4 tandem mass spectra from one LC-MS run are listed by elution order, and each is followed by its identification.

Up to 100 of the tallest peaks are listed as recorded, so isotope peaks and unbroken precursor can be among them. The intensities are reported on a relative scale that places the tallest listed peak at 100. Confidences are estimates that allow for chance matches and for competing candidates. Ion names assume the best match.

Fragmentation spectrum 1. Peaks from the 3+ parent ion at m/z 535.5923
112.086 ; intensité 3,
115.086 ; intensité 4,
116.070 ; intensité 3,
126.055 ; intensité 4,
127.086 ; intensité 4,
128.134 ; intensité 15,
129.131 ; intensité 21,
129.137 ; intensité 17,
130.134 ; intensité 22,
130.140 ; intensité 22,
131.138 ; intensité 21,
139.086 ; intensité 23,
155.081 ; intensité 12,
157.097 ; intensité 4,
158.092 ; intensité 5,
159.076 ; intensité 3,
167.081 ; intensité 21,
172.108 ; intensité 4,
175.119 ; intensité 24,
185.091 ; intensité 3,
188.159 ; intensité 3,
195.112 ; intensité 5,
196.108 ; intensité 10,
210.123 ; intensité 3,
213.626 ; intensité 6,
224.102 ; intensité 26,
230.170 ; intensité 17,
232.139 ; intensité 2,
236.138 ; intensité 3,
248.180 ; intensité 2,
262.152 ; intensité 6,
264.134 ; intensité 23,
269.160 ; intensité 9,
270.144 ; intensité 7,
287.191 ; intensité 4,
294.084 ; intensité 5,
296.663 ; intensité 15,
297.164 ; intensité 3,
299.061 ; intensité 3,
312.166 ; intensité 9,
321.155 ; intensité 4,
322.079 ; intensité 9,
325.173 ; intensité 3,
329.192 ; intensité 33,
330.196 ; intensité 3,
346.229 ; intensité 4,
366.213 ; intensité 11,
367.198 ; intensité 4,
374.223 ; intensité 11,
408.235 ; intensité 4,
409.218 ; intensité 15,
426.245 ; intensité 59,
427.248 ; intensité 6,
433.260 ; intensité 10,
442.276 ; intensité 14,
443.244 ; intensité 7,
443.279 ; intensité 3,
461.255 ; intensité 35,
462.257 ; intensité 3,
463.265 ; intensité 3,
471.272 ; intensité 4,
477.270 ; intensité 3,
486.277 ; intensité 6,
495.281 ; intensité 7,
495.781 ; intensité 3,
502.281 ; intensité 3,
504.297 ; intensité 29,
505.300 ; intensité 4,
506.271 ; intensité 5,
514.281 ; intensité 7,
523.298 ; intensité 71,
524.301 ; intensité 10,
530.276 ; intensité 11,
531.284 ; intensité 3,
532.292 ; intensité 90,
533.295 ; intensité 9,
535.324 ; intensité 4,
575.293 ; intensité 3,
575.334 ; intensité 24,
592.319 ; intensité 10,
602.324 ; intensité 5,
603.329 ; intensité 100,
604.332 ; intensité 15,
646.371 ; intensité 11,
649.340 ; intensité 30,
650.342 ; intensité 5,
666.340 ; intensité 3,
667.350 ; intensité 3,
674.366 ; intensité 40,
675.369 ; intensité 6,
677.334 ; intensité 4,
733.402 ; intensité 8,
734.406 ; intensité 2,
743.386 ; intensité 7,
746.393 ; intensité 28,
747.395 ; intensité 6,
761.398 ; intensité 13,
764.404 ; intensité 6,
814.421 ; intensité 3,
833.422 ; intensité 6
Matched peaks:
* 112.09 = imm(R-NH3)
* 127.09 = internal-PG-CO
* 128.13 = reporter
* 129.13 = reporter
* 129.14 = reporter
* 130.13 = reporter
* 130.14 = reporter
* 131.14 = reporter
* 155.08 = internal-PG
* 157.10 = internal-SP-CO
* 158.09 = y1-NH3
* 159.08 = internal-SA
* 167.08 = internal-SP-H2O
* 175.12 = y1
* 185.09 = internal-SP
* 195.11 = internal-PP
* 213.63 = y4++
* 230.17 = tag ion
* 232.14 = y2
* 262.15 = y5++
* 287.19 = b1
* 296.66 = y6-H3PO4++
* 297.16 = y6-H3PO4++ iso1
* 312.17 = y3-NH3
* 322.08 = internal-PGS(ph)
* 325.17 = y7-H3PO4++
* 329.19 = y3
* 330.20 = y3 iso1
* 346.23 = a2
* 374.22 = b2
* 408.24 = y4-H2O
* 409.22 = y4-NH3
* 426.25 = y4
* 427.25 = y4 iso1
* 433.26 = a3
* 443.24 = b3-H2O
* 461.26 = b3
* 462.26 = b3 iso1
* 504.30 = a4
* 505.30 = a4 iso1
* 506.27 = y5-NH3
* 514.28 = b4-H2O
* 523.30 = y5
* 524.30 = y5 iso1
* 532.29 = b4
* 533.30 = b4 iso1
* 575.33 = a5
* 592.32 = y6-H3PO4
* 603.33 = b5
* 604.33 = b5 iso1
* 646.37 = a6
* 649.34 = y7-H3PO4
* 650.34 = y7-H3PO4 iso1
* 674.37 = b6
* 675.37 = b6 iso1
* 733.40 = a7
* 734.41 = a7 iso1
* 743.39 = b7-H2O
* 746.39 = y8-H3PO4
* 747.40 = y8-H3PO4 iso1
* 761.40 = b7
* 833.42 = y9-H3PO4
Ranking:
1) (tmt)-GSSAAASPGS(ph)PPPGR: confident, 99%
Mods: a TMT 6/10/11-plex tag on the N-terminus and phosphorylation on S10
Calculated monoisotopic mass: 1603.7558 Da
Intensity explained: 81%
Order not fixed by the main ion series: P8-S10

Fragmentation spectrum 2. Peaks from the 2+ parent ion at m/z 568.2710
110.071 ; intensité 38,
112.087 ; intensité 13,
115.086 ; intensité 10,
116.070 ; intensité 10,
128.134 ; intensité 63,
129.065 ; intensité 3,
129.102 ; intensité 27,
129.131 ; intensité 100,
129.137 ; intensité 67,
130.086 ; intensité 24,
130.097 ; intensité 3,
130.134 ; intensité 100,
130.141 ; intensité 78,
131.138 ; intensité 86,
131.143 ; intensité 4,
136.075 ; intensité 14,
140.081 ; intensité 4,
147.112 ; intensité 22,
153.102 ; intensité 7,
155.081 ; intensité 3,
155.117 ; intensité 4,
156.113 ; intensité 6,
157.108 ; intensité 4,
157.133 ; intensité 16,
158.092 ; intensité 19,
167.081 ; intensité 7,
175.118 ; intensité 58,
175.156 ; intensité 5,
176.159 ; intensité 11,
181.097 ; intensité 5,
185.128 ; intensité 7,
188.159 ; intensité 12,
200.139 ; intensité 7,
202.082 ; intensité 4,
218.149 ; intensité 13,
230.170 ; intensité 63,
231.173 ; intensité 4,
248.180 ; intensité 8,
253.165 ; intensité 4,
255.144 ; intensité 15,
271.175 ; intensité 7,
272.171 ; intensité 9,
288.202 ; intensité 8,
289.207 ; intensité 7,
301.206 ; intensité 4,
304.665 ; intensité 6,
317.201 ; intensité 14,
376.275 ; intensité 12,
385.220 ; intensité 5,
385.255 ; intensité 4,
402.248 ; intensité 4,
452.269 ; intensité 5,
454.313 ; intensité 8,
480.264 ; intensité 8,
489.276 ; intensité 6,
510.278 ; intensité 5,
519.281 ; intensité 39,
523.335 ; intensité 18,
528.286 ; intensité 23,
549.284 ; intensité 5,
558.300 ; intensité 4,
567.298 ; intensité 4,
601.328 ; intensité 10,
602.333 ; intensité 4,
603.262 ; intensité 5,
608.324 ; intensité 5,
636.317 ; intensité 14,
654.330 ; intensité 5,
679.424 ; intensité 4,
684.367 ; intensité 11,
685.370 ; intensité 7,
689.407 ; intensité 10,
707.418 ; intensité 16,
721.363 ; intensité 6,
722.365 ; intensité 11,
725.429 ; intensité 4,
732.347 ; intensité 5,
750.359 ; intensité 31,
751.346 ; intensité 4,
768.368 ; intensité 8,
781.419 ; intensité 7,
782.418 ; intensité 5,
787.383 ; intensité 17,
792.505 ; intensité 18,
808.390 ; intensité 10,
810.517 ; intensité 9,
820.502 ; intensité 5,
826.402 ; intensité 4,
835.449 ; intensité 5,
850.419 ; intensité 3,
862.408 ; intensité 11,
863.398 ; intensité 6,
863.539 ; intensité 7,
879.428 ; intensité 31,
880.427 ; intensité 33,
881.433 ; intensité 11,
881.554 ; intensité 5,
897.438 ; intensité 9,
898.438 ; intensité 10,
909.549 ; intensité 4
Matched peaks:
* 112.09 = imm(R-NH3)
* 128.13 = reporter
* 129.13 = reporter
* 129.14 = reporter
* 130.13 = reporter
* 130.14 = reporter
* 131.14 = reporter
* 131.14 = reporter
* 136.08 = imm(Y)
* 157.11 = y1-H2O
* 158.09 = y1-NH3
* 175.12 = y1
* 230.17 = tag ion
* 231.17 = tag ion iso1
* 271.18 = y2-NH3
* 288.20 = y2
* 317.20 = b1
* 385.22 = y3-NH3
* 402.25 = y3
* 452.27 = a2
* 480.26 = b2
* 489.28 = y4
* 519.28 = parent-H3PO4++
* 549.28 = b3-H3PO4
* 558.30 = y5-H3PO4
* 636.32 = b4-H3PO4
* 721.36 = y6-H3PO4
* 750.36 = b5-H3PO4
Ranking:
1) (tmt)-SYS(ph)SNLR: probable, 85%
2) (tmt)-SYSS(ph)NLR: unlikely, 15%
Mods: a TMT 6/10/11-plex tag on the N-terminus and phosphorylation on S3
Calculated monoisotopic mass: 1134.5273 Da
Intensity explained: 54%
Order not fixed by the main ion series: none

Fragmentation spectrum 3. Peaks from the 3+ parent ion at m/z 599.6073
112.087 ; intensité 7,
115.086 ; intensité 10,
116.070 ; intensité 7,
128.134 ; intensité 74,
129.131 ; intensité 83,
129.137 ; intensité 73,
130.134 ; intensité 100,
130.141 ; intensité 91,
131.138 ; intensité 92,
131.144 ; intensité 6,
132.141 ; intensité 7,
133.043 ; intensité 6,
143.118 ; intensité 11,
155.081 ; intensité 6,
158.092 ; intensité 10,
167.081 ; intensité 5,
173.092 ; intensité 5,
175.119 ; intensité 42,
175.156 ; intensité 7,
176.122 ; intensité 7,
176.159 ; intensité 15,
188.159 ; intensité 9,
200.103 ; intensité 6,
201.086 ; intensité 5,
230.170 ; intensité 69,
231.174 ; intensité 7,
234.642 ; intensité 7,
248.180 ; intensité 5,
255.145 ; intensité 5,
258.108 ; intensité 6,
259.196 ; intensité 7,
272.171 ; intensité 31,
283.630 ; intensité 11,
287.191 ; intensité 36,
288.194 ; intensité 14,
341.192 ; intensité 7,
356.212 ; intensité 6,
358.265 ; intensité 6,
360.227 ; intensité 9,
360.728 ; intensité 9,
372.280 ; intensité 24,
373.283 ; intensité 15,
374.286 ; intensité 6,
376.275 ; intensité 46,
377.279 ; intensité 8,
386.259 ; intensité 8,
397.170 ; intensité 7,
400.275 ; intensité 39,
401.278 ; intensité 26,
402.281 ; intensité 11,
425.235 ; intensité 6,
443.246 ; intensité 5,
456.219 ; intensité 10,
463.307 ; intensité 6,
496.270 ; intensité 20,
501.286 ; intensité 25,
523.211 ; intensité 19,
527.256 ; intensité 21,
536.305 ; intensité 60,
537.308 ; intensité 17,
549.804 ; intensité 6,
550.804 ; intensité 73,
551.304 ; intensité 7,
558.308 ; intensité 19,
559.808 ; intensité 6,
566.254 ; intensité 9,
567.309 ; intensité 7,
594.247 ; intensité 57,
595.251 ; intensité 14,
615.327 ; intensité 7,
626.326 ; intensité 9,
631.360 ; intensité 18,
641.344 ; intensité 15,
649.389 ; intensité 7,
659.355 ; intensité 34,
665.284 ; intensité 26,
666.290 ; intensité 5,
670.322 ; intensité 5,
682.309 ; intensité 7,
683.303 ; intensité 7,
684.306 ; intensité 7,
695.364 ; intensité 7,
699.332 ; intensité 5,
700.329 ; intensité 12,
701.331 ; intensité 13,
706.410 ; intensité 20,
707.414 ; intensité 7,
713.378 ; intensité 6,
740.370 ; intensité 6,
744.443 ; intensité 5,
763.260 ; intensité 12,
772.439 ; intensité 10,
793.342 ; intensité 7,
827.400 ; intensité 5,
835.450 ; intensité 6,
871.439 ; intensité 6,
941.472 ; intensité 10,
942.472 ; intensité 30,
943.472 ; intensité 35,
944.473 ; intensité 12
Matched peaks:
* 128.13 = reporter
* 129.13 = reporter
* 129.14 = reporter
* 130.13 = reporter
* 130.14 = reporter
* 131.14 = reporter
* 131.14 = reporter
* 132.14 = reporter iso1
* 133.04 = imm(C(cam))
* 230.17 = tag ion
* 231.17 = tag ion iso1
* 258.11 = internal-AEG
* 356.21 = b2-H3PO4
* 358.27 = y1-H2O
* 376.28 = y1
* 377.28 = y1 iso1
* 397.17 = b1
* 523.21 = b3-H3PO4
* 536.31 = y2
* 537.31 = y2 iso1
* 594.25 = b4-H3PO4
* 595.25 = b4-H3PO4 iso1
* 649.39 = y3
* 665.28 = b5-H3PO4
* 666.29 = b5-H3PO4 iso1
* 706.41 = y4
* 707.41 = y4 iso1
* 763.26 = b5
* 793.34 = b6-H3PO4
* 835.45 = y5
Ranking:
1) (tmt)-S(ph)GS(ph)AAQAEGLC(cam)K(tmt): confident, 99%
Mods: a TMT 6/10/11-plex tag on the N-terminus, phosphorylation on S1, phosphorylation on S3, carbamidomethylation on C11 and a TMT 6/10/11-plex tag on K12
Calculated monoisotopic mass: 1795.7983 Da
Intensity explained: 51%
Order not fixed by the main ion series: G2-A5, Q6-A7

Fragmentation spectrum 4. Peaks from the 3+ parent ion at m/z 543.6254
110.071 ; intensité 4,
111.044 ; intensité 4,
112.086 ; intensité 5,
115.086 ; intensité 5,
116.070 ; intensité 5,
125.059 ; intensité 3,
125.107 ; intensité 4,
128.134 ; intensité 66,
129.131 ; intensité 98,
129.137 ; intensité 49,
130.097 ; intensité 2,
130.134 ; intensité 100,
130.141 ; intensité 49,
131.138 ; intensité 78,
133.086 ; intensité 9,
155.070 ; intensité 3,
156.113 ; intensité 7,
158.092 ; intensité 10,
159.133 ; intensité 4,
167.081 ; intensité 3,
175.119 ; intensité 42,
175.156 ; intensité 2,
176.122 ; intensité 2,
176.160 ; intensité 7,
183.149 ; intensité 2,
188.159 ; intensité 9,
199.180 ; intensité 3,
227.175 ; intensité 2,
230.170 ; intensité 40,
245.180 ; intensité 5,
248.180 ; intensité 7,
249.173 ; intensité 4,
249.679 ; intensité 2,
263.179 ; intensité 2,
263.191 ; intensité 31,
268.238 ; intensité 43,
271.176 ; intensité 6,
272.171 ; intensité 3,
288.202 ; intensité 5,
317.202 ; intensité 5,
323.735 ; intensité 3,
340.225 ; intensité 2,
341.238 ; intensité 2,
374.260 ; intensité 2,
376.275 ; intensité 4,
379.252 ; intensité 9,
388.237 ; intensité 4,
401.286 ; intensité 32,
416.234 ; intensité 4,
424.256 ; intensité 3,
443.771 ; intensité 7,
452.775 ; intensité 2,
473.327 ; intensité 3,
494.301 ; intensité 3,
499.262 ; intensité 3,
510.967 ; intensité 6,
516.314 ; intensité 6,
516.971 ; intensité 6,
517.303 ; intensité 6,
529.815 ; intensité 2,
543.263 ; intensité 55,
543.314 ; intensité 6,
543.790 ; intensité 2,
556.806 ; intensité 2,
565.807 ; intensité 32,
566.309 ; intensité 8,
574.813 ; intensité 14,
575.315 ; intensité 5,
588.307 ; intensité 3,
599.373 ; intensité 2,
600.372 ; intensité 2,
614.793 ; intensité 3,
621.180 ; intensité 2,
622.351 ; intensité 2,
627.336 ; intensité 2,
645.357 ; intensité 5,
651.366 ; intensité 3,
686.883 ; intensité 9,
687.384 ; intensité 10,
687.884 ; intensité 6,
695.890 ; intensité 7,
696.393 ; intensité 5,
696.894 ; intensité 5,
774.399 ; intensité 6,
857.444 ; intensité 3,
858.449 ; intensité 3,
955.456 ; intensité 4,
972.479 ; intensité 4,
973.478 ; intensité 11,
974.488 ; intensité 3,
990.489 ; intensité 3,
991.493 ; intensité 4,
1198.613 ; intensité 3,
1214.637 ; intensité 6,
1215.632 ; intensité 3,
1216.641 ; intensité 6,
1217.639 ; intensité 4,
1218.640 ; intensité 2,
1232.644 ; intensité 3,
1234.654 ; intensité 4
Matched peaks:
* 112.09 = imm(R-NH3)
* 128.13 = reporter
* 129.13 = reporter
* 129.14 = reporter
* 130.13 = reporter
* 130.14 = reporter
* 131.14 = reporter
* 158.09 = y1-NH3
* 175.12 = y1
* 176.12 = y1 iso1
* 230.17 = tag ion
* 271.18 = y2-NH3
* 288.20 = y2
* 317.20 = b1
* 379.25 = b3-H3PO4++
* 401.29 = y3
* 443.77 = b4-H3PO4++
* 510.97 = parent-H3PO4+++
* 516.31 = y4
* 565.81 = b6-H3PO4++
* 566.31 = b6-H3PO4++ iso1
* 614.79 = b6++
* 622.35 = b7-H3PO4++
* 645.36 = y5
* 774.40 = y6
Ranking:
1) (tmt)-SK(tmt)T(ph)EEDILR: probable, 95%
2) (tmt)-S(ph)K(tmt)TEEDILR: unlikely, 5%
Mods: a TMT 6/10/11-plex tag on the N-terminus, a TMT 6/10/11-plex tag on K2 and phosphorylation on T3
Calculated monoisotopic mass: 1627.8588 Da
Intensity explained: 61%
Order not fixed by the main ion series: K2-T3

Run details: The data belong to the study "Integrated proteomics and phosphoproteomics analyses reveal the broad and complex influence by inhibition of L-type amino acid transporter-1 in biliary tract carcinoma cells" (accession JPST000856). The sample derives from Homo sapiens. Conditions of this sample: strain: KKU-100; material: biliary tract cancer cells; extract: IMAC phosphopeptide enrichment. Cleaved with trypsin. The data come from Q Exactive.